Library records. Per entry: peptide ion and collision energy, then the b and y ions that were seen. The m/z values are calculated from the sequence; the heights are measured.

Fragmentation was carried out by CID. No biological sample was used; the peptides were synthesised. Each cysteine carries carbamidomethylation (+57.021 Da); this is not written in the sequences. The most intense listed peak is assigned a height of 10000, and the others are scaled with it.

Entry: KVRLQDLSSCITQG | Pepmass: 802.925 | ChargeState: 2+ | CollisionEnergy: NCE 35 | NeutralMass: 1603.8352
|Mass|Intensity|ion|
|-----|-----|-----|
|1476.748|300|y13|
|1401.752|1000|b12|
|1377.679|300|y12|
|1300.704|3301|b11|
|1221.578|200|y11|
|1187.620|200|b10|
|1108.494|100|y10|
|1027.589|500|b9|
|980.435|300|y9|
|940.557|1000|b8|
|865.408|1100|y8|
|853.525|2700|b7|
|765.409|10000|b13++|
|752.324|400|y7|
|740.441|3799|b6|
|738.877|1100|y13++|
|701.380|3201|b12++|
|689.343|400|y12++|
|665.292|600|y6|
|650.856|2500|b11++|
|625.414|1300|b5|
|594.314|900|b10++|
|578.260|800|y5|
|514.298|200|b9++|
|497.356|400|b4|
|470.782|200|b8++|
|427.266|200|b7++|
|418.230|100|y4|
|384.272|500|b3|
|305.146|700|y3|

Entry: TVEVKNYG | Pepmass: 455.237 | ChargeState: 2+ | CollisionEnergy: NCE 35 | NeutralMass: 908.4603
|Mass|Intensity|ion|
|-----|-----|-----|
|709.352|10000|y6|
|671.372|100|b6|
|580.309|1400|y5|
|481.241|700|y4|
|429.234|800|b4|
|417.721|1300|b7++|
|404.714|600|y7++|
|355.179|300|y6++|
|330.166|600|b3|
|239.103|300|y2|
|201.123|3701|b2|

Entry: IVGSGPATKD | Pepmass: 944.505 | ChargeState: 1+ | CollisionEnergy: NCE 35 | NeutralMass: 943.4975
|Mass|Intensity|ion|
|-----|-----|-----|
|831.421|1899|y9|
|811.467|4399|b9|
|732.352|10000|y8|
|683.372|1200|b8|
|675.331|1500|y7|
|588.299|3000|y6|
|582.325|600|b7|
|531.277|2200|y5|
|414.235|100|b5|
|363.187|600|y3|

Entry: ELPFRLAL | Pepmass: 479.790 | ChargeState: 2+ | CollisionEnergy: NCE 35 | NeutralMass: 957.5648
|Mass|Intensity|ion|
|-----|-----|-----|
|827.477|500|b7|
|756.440|100|b6|
|716.445|4099|y6|
|619.393|200|y5|
|472.324|800|y4|
|415.268|500|y7++|
|414.242|1100|b7++|
|358.726|10000|y6++|
|316.223|200|y3|
|243.134|1300|b2|
|203.139|300|y2|

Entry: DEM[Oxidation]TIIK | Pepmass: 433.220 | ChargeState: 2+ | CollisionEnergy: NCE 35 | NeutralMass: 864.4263
|Mass|Intensity|ion|
|-----|-----|-----|
|719.328|3101|b6|
|621.364|10000|y5|
|606.244|1899|b5|
|493.160|500|b4|
|474.329|3401|y4|
|392.112|1801|b3|
|375.707|700|y6++|
|373.281|1000|y3|
|311.186|300|y5++|
|260.197|3401|y2|
|245.077|3999|b2|
|147.113|3201|y1|